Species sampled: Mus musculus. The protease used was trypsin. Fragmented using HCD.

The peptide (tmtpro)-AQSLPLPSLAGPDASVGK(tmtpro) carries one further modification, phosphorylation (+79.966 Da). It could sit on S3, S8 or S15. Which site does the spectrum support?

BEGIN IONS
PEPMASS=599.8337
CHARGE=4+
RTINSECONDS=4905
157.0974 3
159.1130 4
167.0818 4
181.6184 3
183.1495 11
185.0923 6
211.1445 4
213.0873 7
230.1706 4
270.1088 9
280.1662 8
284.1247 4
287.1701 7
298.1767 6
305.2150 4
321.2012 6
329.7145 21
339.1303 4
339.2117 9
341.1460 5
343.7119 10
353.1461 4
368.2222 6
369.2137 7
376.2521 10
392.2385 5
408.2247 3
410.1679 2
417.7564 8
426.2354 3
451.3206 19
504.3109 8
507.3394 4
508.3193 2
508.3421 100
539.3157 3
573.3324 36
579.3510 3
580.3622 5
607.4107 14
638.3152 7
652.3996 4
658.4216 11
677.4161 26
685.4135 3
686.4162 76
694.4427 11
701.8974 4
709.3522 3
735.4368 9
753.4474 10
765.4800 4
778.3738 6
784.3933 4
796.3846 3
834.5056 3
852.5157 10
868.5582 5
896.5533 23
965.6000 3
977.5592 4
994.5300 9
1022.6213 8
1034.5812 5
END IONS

The evidence from y12^2 at 701.8974, b4 at 784.3933 and b6 at 994.5300 fits S3 and not S8. The ion evidence from y4 at 694.4427, b6 at 994.5300 and y8 at 1034.5812 matches a modified S3 and not a modification on S15. The modified site is S3, giving (tmtpro)-AQS(ph)LPLPSLAGPDASVGK(tmtpro).

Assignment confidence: 99%
Annotation:
mz,ion
451.3206,y1
508.3421,y2
607.4107,y3
694.4427,y4
765.4800,y5
977.5592,y7
1034.5812,y8
701.8974,y12^2
376.2521,b1
504.3109,b2
784.3933,b4
994.5300,b6
677.4161,y4-NH3
339.2117,y4-NH3^2
573.3324,b3-H3PO4
686.4162,b4-H3PO4
896.5533,b6-H3PO4
157.0974,internal-VG
167.0818,internal-PS-H2O
183.1495,internal-LP-CO
185.0923,internal-PS
211.1445,internal-LP
213.0873,internal-PD
270.1088,internal-GPD
280.1662,internal-LPS-H2O
284.1247,internal-PDA
298.1767,internal-LPS
341.1460,internal-AGPD
369.2137,internal-PSLA
426.2354,internal-PSLAG
579.3510,internal-PLPSLA
305.2150,intact tag